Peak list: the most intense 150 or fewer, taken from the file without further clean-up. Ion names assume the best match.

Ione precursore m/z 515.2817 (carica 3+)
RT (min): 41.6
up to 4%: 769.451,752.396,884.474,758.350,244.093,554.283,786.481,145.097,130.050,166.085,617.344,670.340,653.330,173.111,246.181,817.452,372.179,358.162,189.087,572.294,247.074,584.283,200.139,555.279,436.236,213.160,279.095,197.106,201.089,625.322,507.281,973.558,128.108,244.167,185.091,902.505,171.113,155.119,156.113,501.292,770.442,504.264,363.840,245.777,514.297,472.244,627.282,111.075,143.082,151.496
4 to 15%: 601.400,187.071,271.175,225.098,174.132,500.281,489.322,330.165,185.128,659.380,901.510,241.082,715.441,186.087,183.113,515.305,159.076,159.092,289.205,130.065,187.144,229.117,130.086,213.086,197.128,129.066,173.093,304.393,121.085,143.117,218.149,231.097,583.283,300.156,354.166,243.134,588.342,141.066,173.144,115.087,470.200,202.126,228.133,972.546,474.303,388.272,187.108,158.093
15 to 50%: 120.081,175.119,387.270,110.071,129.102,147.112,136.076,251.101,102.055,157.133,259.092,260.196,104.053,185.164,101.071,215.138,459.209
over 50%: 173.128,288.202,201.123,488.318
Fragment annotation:
* 102.055 = immonium E
* 157.133 = internal IA-CO
* 158.093 = y1-NH3
* 159.076 = internal AD-CO
* 173.128 = a2
* 174.132 = a2 iso1
* 175.119 = y1
* 183.113 = b2-H2O
* 185.128 = internal IA
* 185.164 = internal VL-CO
* 186.087 = internal AN
* 187.071 = internal AD
* 187.144 = internal LT-CO
* 197.128 = internal LT-H2O
* 200.139 = internal NL-CO
* 201.123 = b2
* 202.126 = b2 iso1
* 213.160 = internal VL
* 215.138 = internal LT
* 228.133 = internal NL
* 229.117 = internal VE
* 231.097 = internal EE-CO
* 241.082 = internal EE-H2O
* 243.134 = internal EI
* 259.092 = internal EE
* 271.175 = y2-NH3
* 288.202 = y2
* 289.205 = y2 iso1
* 300.156 = internal IAD
* 330.165 = b3
* 358.162 = internal VEE
* 387.270 = y3
* 388.272 = y3 iso1
* 459.209 = b4
* 488.318 = y4
* 489.322 = y4 iso1
* 554.283 = b5-H2O
* 572.294 = b5
* 601.400 = y5
* 625.322 = b6-H2O
* 715.441 = y6
* 758.350 = b7
* 769.451 = y7-NH3
* 786.481 = y7
* 884.474 = y8-NH3
* 901.510 = y8
* 972.546 = y9
* 973.558 = y9 iso1
Peptide call: TVEEIADANLTVLR
Est. probability: 99%
Not ruled out: none close
Molecular formula: C66H114N18O24
Share of listed intensity explained: 59%
Cleavages seen: 12 of 13
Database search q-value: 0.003
Cleavage: one end was not made by the enzyme

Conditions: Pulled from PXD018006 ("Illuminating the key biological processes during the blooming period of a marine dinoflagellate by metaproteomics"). Organism of origin: Prorocentrum donghaiense. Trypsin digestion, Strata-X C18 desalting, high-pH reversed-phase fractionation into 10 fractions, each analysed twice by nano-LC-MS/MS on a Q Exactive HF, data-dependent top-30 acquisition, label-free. Sample details: material: cells (field phytoplankton); setting: coastal sea, dinoflagellate bloom area; extract: tryptic peptides, high-pH reversed-phase fraction. Proteins were cut into peptides with trypsin. MS/MS on Q Exactive HF, fragmentation by HCD.